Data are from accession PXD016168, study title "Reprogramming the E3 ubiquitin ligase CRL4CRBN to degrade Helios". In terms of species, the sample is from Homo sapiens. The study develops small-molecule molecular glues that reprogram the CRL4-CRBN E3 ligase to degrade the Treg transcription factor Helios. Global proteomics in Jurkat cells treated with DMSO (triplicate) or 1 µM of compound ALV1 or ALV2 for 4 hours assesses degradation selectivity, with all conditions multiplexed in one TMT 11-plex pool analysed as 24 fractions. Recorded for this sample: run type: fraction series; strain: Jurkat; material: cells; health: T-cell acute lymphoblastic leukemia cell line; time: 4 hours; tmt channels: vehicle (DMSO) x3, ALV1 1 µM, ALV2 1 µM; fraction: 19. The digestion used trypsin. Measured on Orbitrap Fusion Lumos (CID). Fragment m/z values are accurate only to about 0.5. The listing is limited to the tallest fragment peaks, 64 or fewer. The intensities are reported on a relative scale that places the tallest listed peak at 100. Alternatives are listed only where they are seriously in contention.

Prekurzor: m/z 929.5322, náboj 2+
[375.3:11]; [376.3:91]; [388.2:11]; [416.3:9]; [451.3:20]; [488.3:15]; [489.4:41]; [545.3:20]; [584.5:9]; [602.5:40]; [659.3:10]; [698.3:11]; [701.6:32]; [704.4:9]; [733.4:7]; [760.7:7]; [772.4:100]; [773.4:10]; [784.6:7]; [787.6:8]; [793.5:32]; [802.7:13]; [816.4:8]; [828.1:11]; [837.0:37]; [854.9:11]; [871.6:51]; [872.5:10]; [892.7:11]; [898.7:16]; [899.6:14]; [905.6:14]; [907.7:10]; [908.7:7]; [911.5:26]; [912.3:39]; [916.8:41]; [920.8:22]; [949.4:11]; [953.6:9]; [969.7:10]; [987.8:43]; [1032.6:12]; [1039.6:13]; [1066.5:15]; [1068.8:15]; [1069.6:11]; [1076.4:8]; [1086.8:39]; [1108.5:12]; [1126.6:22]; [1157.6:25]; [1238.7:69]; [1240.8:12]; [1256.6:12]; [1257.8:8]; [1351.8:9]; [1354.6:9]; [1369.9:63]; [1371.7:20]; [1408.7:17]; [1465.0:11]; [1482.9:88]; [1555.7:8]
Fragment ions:
y(1) +K[+229.1629]	376.3
y(2) +L	489.4
y(3) +L	602.5
y(4) +V	701.6
y(5) +T	802.7
y(6) +N	916.8
y(7) +A	987.8
y(8) +V	1086.8
b(3) +[+42.0106]-MEL	416.3
b(4) +E	545.3
b(5) +N	659.3
b(6) +I	772.4
b(7) +V	871.6
b(10) +ANT	1157.6
b(11) +V	1256.6
b(12) +L	1369.9
b(13) +L	1482.9
y(3)-H2O	584.5
y(5)-H2O	784.6
y(6)-H2O	898.7
y(7)-H2O	969.7
y(8)-H2O	1068.8
b(9)-NH3	1039.6
b(11)-H2O	1238.7
b(12)-H2O	1351.8
a(3)	388.2
prec-H2O(2+)	920.8
b(6)+i	773.4
b(7)+i	872.5
y(8)-H2O+i	1069.6
b(11)+i	1257.8
Rank 1: [+42.0106]-MELENIVANTVLLK[+229.1629] (99%)
Chemical formula: C80[13C]4H145N18[15N]O25S
Calculated mass: 1857.0484 Da
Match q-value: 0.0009
Order not fixed by the main ion series: M1-L3